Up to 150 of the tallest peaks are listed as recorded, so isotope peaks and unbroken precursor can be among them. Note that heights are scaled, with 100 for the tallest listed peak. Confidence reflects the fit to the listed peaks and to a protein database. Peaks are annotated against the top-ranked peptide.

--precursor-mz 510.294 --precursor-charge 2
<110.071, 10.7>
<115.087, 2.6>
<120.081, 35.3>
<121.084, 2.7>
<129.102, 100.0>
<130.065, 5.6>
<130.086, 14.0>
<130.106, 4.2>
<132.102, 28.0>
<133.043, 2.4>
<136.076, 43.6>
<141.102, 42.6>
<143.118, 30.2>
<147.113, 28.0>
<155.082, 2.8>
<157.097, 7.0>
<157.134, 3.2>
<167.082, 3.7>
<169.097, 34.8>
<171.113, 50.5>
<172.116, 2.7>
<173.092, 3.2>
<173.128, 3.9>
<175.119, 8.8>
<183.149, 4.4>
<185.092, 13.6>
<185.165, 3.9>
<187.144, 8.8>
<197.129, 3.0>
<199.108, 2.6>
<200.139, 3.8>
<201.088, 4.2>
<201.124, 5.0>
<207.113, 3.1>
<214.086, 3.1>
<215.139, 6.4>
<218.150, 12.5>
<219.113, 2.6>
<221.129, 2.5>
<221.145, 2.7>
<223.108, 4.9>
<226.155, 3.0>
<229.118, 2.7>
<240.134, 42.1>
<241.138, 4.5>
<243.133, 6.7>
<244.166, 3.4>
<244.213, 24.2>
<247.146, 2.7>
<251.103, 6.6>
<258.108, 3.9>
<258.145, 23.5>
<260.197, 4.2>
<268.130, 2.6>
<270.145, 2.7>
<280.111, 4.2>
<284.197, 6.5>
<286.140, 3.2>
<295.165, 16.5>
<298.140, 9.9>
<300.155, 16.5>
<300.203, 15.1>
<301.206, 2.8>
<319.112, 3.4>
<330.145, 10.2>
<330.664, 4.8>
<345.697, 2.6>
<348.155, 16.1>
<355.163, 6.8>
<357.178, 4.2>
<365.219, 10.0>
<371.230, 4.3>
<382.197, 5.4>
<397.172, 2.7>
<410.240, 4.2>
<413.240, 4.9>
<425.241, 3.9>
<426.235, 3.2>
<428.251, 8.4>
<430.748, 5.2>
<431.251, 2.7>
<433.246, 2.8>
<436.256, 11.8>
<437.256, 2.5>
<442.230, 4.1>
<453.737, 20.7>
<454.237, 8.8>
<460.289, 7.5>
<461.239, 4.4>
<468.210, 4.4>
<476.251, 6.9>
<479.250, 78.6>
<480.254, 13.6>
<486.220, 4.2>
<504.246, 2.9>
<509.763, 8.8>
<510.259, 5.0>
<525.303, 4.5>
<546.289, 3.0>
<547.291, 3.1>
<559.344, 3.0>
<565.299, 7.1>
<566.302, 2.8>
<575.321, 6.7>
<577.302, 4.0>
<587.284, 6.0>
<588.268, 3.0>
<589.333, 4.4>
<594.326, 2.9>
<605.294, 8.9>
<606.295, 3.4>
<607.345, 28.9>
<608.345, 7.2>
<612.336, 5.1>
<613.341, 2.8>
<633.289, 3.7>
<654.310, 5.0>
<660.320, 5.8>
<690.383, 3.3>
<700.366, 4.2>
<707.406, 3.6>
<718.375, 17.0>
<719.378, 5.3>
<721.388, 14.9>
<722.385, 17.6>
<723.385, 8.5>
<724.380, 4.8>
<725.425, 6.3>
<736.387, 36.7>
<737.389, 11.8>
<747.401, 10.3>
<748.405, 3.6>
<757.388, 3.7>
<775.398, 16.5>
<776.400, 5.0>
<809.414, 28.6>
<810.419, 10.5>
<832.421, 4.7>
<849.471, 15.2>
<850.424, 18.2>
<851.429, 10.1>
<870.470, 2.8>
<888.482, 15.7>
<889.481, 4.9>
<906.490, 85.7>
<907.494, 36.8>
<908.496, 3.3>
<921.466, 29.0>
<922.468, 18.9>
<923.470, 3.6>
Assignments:
mz,ion
132.10,y1
295.17,y2
382.20,y3
479.25,y4
607.35,y5
736.39,y6
849.47,y7
425.24,y7++
906.49,y8
171.11,b2
284.20,b3
413.24,b4
725.43,b7
888.48,b8
461.24,y4-H2O
589.33,y5-H2O
718.38,y6-H2O
707.41,b7-H2O
870.47,b8-H2O
143.12,a2
300.16,int GIE
330.15,int PSY-H2O
348.16,int PSY
371.23,int IEK
428.25,int GIEK
442.23,int EKPS
476.25,int KPSY
136.08,Y immonium
172.12,b2 13C
480.25,y4 13C
608.35,y5 13C
719.38,y6-H2O 13C
737.39,y6 13C
889.48,b8 13C
907.49,y8 13C
908.50,y8 13C2
Candidate sequences: {"IGIEKPSYL": "almost certain, 99%"}
Calculated mass: 1018.5699 Da; Intensity explained: 39%; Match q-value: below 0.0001; From protein: Geranylgeranyl transferase type-1 subunit beta (EHI_077230, C4M2T2); Location: 329-337; Organism: Entamoeba histolytica

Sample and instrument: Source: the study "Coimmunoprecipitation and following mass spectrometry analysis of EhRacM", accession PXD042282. The biological material was derived from Entamoeba histolytica HM-1:IMSS. Conditions of this sample: strain: HM-1:IMSS; material: trophozoites; genotype: HA-EhRacM overexpression; treatment: DSP crosslinking; medium: BIS medium; extract: anti-HA co-immunoprecipitation eluate. The proteins were cleaved with trypsin. The instrument was Orbitrap Fusion Lumos.